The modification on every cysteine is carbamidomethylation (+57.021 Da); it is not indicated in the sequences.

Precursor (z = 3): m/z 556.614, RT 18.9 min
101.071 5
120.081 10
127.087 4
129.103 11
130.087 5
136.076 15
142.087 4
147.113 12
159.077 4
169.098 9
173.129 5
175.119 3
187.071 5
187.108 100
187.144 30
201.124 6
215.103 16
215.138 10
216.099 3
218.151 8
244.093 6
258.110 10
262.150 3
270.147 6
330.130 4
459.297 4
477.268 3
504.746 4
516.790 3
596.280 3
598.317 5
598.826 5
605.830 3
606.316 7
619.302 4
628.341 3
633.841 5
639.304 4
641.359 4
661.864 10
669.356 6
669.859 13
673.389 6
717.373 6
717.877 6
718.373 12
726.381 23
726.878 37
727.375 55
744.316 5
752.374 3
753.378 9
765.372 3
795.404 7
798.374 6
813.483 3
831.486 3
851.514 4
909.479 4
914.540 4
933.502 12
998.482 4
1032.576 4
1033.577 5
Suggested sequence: DVDAAYVSKVDLESR picked at isotope +1, 0.80; or DVDAAYMSKVELQAK, 0.10
Another sequence also explains some of the peaks.
Annotation (top candidate): 175.12 (y1+); 262.15 (y2+); 619.30 (y5+); 718.37 (y6+); 933.50 (y8+); 1032.58 (y9+); 516.79 (y9++); 598.32 (y10++); 633.84 (y11++); 669.36 (y12++); 726.88 (y13++); 215.10 (b2+); 330.13 (b3+); 187.11 (a2+); 258.11 (DAA internal); 136.08 (imm(Y)); 669.86 (y12++ 13C); 727.38 (y13++ 13C); 1033.58 (y9+ 13C)

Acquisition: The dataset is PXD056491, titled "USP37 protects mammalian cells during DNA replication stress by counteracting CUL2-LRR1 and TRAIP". Sample source (organism): Mus musculus. Recorded for this sample: strain: mouse embryonic stem cells; material: cells; extract: IgG pull-down (TAP tag). Cleavage enzyme: trypsin. Acquired on Q Exactive.